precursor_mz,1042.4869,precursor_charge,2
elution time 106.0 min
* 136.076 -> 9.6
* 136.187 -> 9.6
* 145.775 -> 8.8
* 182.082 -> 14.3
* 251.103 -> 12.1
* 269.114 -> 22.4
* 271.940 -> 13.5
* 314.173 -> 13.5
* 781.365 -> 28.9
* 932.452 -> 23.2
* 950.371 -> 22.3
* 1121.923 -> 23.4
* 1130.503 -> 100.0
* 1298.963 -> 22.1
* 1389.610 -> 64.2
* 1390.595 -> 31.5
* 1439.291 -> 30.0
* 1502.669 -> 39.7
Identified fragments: 182.082: y1+, 269.114: y2+, 781.365: b7+, 1130.503: b10+, 1389.610: b12+, 1502.669: b13+, 251.103: y2-H2O+, 314.173: int. IAE, 136.076: imm. Y
Proposed sequence: MVHNGIEYADMQLIAESY
Confidence in the match: 90%
Mods: none | Calculated mass: 2082.9391 Da | Mass error: +9.7 ppm | Bonds covered: 6 of 17 | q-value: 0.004 | Organism: Staphylococcus aureus | Termini: one end was not made by the enzyme

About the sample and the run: Organism(s): Staphylococcus aureus. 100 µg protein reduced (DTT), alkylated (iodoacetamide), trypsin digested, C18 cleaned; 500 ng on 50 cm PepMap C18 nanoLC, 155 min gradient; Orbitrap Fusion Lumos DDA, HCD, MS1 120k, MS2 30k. The peptides result from digestion with trypsin. For these measurements the instrument was Orbitrap Fusion Lumos.